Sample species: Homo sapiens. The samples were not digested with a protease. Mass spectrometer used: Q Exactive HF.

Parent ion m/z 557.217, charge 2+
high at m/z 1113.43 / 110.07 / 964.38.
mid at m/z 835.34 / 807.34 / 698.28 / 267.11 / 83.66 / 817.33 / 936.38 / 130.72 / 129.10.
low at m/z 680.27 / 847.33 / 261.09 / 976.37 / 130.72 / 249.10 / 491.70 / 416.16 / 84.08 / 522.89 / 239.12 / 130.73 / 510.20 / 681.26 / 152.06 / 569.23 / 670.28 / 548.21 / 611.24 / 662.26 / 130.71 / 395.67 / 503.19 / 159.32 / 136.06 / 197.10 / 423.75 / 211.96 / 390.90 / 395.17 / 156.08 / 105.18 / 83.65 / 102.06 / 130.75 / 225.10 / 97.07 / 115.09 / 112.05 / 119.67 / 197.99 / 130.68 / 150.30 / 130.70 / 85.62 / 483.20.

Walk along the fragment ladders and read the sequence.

The 2+ precursor at m/z 557.217 corresponds to a neutral mass of 1112.419 Da.

y ions, from the C-terminus, starting at water plus a proton (19.018):
y(n) 416.16: +397.14 = a gap of unknown composition
y(n) 503.19: +87.03 = S
y(n) 847.33: +344.14 = a gap of unknown composition
y(n) 976.37: +129.04 = E
Between the last y ion and the whole peptide (MH+): 137.06 = H

b series read N-terminus first; origin at a proton (1.007):
b2 267.11: +266.10 = a gap that fits E + H (order open)
b4 510.20: +243.09 = a gap that fits D + Q, or E + N, or G + W (order open)
b5 611.24: +101.04 = T
b6 698.28: +87.04 = S
b7 835.34: +137.06 = H
b8 964.38: +129.04 = E
Remainder from the last b ion to MH+ minus water: 131.04 = M

These steps get as far as HE[243.09]TSHEM, leaving the gaps open.

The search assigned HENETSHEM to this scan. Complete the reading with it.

Gap 243.09 -> NE (243.086)
Whole peptide: calculated 1112.419 Da, measured 1112.419.

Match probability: 99%
Interpreted peaks: 102.06 immonium E, 110.07 immonium H, 197.10 int SH-CO, 225.10 int SH, 239.12 a2, 249.10 b2-H2O, 261.09 y2-H2O, 267.11 b2, 416.16 y3, 503.19 y4, 510.20 b4, 548.21 prec-H2O^2+, 611.24 b5, 670.28 a6, 680.27 b6-H2O, 698.28 b6, 807.34 a7, 817.33 b7-H2O, 835.34 b7, 847.33 y7, 936.38 a8, 964.38 b8, 976.37 y8, 1113.43 prec